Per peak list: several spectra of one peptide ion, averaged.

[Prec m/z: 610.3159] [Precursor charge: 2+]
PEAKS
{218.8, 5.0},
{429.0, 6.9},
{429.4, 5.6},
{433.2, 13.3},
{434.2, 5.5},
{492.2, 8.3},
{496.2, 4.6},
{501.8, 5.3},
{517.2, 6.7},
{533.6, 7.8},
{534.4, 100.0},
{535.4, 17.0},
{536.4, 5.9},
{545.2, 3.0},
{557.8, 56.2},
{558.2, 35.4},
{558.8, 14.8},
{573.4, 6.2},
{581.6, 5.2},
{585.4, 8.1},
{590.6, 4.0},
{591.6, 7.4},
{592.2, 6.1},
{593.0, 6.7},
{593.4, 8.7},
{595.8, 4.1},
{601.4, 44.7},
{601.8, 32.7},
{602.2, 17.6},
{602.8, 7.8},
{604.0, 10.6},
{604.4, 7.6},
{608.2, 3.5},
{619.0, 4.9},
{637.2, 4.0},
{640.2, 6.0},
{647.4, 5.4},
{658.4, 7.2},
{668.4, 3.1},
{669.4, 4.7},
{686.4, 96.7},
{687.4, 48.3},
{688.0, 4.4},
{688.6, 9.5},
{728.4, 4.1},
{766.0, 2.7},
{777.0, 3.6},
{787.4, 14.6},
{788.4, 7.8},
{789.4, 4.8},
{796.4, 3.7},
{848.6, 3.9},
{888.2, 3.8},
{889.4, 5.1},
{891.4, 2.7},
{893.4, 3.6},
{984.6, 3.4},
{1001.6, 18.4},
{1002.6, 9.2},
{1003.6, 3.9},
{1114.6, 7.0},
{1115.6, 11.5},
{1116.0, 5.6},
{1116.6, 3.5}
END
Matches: {"FYDFITTILS": 0.99}
Monoisotopic mass: 1218.6172 Da
Share of listed intensity explained: 50%
Bond coverage: 5 of 9
Fragment annotation:
- y4+, 433.2
- y5+, 534.4
- y5+ isotope, 535.4
- b4+, 573.4
- p-H2O++, 601.4
- y6+, 647.4
- a5+, 658.4
- b5-H2O+, 668.4
- b5+, 686.4
- b5+ isotope, 687.4
- b6+, 787.4
- b6+ isotope, 788.4
- b8+, 1001.6
- b8+ isotope, 1002.6
- b9+, 1114.6

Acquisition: Taxonomy: Danio rerio. Fragmentation: CID. Fragment masses are of low resolution, good to about 0.5 m/z.